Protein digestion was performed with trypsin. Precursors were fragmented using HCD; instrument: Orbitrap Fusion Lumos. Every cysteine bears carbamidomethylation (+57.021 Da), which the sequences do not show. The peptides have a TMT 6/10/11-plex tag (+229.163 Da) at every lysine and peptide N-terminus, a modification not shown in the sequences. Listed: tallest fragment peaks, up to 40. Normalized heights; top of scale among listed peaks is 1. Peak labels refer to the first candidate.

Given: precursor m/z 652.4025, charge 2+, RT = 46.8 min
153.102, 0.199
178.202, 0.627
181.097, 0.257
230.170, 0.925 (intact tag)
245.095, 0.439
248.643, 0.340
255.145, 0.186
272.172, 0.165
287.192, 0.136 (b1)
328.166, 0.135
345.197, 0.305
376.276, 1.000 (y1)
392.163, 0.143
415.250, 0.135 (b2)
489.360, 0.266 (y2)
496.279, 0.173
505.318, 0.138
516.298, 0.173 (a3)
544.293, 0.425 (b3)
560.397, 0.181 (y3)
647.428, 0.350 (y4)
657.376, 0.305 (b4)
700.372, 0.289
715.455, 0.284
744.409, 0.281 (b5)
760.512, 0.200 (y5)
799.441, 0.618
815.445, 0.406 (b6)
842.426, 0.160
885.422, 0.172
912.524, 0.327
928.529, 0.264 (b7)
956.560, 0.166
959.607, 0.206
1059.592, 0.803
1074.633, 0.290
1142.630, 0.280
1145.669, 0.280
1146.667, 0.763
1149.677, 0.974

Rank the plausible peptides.
GQELSALK
Probability correct: 99%

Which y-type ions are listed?
y1, y2, y3, y4 and y5.